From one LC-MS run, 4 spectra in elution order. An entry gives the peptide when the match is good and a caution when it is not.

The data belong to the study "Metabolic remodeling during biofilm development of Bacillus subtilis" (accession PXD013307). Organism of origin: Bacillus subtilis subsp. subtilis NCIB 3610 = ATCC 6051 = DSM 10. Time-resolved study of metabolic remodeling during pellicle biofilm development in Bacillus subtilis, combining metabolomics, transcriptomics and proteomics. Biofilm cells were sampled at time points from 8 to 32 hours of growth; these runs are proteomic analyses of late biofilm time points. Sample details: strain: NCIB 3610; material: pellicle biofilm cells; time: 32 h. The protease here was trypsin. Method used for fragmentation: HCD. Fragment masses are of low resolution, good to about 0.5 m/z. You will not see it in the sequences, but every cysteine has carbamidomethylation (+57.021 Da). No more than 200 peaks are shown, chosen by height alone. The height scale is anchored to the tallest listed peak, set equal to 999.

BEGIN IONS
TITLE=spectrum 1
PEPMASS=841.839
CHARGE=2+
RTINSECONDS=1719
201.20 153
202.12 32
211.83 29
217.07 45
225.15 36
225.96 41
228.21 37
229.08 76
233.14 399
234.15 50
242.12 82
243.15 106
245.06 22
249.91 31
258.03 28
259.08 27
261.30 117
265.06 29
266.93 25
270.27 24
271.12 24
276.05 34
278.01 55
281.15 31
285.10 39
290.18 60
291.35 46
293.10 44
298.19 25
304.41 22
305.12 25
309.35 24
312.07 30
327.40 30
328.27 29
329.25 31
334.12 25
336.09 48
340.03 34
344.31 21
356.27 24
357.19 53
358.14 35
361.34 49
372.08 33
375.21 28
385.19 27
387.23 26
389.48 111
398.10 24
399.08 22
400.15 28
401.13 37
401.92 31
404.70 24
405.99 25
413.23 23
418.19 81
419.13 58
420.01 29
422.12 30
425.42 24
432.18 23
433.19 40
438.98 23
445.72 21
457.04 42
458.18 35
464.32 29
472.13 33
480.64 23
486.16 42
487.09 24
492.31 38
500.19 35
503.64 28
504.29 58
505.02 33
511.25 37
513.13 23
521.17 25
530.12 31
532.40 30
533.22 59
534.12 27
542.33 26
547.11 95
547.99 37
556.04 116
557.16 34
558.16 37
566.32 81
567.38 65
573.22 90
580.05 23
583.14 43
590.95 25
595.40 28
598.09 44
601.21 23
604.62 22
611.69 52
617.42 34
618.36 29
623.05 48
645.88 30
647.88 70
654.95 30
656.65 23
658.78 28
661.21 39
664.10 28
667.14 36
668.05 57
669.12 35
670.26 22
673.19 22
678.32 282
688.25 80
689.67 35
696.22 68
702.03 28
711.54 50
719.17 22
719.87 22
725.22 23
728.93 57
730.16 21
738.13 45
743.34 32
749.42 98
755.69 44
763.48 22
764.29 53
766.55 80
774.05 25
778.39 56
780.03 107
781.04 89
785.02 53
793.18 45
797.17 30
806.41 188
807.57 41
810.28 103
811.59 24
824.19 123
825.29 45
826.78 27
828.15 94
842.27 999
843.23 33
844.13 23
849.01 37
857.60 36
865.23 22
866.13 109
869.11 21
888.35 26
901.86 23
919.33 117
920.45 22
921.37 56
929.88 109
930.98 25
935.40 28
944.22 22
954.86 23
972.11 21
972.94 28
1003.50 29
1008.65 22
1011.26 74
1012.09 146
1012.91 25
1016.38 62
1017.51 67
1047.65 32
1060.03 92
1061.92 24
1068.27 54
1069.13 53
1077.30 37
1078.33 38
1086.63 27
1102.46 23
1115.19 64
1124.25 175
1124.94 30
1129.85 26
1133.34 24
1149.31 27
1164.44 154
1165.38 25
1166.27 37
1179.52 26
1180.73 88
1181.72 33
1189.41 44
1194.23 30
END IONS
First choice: DLQM(+15.99)YNCWHEDR (90%)
Share of listed intensity explained: 6%; Organism: Bacillus subtilis
Fragment annotation: a2 at 201.20; b2 at 229.08; y2 at 290.18; a3 at 329.25; b3 at 357.19; b4-H2O at 486.16; b4 at 504.29; b5 at 667.14; b6-NH3 at 764.29; y7 at 1016.38; y8 at 1179.52

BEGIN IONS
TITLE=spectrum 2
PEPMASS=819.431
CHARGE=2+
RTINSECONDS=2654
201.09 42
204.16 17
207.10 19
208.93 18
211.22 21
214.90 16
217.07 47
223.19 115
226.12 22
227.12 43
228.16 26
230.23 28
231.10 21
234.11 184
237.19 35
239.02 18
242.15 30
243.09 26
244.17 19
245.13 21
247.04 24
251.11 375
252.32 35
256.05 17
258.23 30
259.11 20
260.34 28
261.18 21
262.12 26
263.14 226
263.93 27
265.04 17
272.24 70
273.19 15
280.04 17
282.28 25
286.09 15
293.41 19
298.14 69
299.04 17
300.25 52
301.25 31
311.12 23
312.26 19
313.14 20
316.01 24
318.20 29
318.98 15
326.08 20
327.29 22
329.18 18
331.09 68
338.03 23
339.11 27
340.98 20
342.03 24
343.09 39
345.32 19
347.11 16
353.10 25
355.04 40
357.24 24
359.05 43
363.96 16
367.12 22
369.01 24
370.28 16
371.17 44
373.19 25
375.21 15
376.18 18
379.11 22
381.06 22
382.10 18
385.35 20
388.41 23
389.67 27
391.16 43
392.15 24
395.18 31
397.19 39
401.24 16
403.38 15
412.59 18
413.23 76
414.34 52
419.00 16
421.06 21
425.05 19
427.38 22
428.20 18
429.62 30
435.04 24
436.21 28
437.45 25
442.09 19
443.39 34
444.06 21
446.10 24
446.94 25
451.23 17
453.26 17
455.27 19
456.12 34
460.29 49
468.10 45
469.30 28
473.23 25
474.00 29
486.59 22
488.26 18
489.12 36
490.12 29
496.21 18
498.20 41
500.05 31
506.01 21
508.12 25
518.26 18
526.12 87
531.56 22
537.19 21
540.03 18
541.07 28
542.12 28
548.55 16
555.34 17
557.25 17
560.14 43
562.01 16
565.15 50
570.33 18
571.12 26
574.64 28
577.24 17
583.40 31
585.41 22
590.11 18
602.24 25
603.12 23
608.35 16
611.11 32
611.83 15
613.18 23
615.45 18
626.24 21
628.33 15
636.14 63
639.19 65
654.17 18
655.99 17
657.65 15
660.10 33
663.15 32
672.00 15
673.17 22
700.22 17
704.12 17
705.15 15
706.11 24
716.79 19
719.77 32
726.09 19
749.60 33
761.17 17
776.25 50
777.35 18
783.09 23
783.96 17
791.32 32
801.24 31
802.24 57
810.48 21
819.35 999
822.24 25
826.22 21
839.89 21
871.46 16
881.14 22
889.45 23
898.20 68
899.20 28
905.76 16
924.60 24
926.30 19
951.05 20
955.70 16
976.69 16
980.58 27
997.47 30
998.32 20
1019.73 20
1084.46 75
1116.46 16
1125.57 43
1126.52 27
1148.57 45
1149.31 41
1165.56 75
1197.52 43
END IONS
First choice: GNQEPNLKPGDEVLK (65%)
Fragment annotation: y2-H2O at 242.15; a3 at 272.24; b3 at 300.25; y3 at 359.05; y8 2+ at 443.39; y4 at 488.26; a5 at 498.20; y9 2+ at 500.05; b5 at 526.12

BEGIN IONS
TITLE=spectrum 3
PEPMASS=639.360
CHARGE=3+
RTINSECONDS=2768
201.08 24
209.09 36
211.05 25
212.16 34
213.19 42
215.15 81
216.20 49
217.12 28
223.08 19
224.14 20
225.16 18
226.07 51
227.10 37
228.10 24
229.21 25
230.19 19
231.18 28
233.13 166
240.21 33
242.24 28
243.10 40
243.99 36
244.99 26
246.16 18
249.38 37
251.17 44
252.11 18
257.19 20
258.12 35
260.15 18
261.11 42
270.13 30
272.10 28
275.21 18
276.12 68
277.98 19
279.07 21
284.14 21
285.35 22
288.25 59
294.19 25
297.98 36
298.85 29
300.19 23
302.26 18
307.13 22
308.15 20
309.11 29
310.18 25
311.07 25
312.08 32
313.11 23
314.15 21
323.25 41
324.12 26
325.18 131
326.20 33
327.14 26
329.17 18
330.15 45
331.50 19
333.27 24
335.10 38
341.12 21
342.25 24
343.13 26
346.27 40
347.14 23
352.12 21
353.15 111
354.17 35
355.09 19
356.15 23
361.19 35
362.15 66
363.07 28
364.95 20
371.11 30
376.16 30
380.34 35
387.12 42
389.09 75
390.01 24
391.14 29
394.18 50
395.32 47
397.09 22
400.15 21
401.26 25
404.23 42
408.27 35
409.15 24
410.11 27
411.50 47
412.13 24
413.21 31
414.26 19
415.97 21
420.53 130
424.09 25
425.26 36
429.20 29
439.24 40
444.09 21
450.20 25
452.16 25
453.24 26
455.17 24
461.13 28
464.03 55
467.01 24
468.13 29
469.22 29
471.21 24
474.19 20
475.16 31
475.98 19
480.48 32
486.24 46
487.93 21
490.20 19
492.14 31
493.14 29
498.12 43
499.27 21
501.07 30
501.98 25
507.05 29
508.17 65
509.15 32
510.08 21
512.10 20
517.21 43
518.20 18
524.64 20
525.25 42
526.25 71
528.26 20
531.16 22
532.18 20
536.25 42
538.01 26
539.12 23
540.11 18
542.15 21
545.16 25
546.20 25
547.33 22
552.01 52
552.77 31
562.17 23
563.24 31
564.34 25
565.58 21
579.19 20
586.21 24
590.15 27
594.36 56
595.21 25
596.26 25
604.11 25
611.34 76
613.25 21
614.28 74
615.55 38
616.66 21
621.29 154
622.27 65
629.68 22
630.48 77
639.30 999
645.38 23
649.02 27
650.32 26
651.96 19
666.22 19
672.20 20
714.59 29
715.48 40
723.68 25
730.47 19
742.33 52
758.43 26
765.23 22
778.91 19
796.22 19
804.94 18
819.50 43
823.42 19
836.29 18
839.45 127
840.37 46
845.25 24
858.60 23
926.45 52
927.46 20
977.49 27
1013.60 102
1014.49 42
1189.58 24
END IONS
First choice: TIFISQNVSSPQQVVLR (99%)
Share of listed intensity explained: 12%; Organism: Bacillus subtilis
Fragment annotation: b2 at 215.15; y2 at 288.25; b3 at 362.15; y3 at 387.12; y8 2+ at 464.03; b4 at 475.16; y4 at 486.24; b5 at 562.17; y5 at 614.28; y6 at 742.33; y7 at 839.45; y7 M+1 at 840.37; y8 at 926.45; y8 M+1 at 927.46; y9 at 1013.60; y9 M+1 at 1014.49

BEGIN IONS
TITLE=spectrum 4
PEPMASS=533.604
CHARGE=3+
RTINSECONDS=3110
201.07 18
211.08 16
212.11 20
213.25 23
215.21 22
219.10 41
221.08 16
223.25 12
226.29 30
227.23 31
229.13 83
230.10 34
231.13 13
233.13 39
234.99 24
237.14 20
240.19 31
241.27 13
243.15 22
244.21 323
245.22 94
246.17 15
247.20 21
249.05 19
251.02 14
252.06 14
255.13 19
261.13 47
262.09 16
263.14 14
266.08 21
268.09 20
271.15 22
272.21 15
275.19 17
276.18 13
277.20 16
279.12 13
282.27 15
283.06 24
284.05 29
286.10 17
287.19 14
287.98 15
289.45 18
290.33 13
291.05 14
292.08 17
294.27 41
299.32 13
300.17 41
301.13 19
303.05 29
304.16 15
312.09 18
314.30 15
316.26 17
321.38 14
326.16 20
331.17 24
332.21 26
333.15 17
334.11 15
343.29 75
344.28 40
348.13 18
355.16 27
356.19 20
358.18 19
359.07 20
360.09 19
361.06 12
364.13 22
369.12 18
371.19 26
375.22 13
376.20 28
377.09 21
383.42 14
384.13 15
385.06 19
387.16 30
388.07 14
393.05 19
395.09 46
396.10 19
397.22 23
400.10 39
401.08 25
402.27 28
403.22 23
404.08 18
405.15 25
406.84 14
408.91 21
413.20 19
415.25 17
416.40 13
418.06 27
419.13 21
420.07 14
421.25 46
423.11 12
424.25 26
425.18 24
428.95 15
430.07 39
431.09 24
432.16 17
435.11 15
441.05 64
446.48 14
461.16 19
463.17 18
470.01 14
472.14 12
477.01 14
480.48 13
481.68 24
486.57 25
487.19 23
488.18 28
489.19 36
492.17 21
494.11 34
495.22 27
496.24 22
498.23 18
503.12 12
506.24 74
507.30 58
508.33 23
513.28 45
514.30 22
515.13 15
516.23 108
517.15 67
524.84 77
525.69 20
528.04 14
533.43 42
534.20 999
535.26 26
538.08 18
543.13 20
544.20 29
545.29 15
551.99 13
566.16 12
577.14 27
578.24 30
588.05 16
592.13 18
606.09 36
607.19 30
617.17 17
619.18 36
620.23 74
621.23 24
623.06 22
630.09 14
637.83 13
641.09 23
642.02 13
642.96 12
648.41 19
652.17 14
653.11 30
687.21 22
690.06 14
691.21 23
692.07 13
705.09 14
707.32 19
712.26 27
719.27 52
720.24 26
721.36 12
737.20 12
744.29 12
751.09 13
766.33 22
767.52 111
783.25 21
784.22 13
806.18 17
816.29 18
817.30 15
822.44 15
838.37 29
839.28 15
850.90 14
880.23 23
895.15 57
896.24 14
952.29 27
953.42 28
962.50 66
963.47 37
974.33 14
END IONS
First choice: LPDYMVPAAFVTM(+15.99)K (90%)
Share of listed intensity explained: 7%; Organism: Bacillus subtilis
Fragment annotation: b2 at 211.08; y2 at 294.27; b3 at 326.16; y3 at 395.09; y8 2+ at 441.05; b4 at 489.19; y4 at 494.11; b5 at 620.23; b5 M+1 at 621.23; y6 at 712.26; b6 at 719.27; b6 M+1 at 720.24